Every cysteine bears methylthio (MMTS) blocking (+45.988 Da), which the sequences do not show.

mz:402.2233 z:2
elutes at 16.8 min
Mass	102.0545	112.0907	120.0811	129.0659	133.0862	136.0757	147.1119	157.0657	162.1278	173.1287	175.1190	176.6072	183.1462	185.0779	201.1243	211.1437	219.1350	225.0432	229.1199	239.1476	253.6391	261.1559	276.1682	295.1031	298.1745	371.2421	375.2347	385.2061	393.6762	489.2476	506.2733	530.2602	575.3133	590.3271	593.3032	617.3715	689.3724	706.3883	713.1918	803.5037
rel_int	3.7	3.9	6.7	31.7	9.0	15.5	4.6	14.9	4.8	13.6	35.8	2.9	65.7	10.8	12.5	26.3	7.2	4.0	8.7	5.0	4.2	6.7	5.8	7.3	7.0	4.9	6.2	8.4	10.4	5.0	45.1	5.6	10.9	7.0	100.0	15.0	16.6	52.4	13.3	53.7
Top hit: PLSPYAR
Match confidence: 0.90
Modified residues: none
Precursor mass error: -2.1 ppm
Bonds covered: 4 of 6
Stretches of unproven order: P4-A6
Labelled peaks:
mz,ion
136.0757,Imm-Y
173.1287,int. LS-CO
175.1190,y1
183.1462,a2
201.1243,int. LS
211.1437,b2
253.6391,y4++
298.1745,b3
489.2476,y4-NH3
506.2733,y4
593.3032,y5
706.3883,y6

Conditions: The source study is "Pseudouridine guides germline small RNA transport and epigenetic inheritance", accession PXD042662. The specimen is from Arabidopsis thaliana. Anti-GFP magnetic bead co-IP from GFP-NHP2 or Col-0 tissue; in-solution trypsin digestion (TCEP, MMTS); Evosep One 88 min gradient on C18 column; Orbitrap Exploris 480, positive mode DDA, HCD. Sample details: extract: anti-GFP immunoprecipitation. Cleaved with trypsin. What were the spectra measured on? Orbitrap Exploris 480.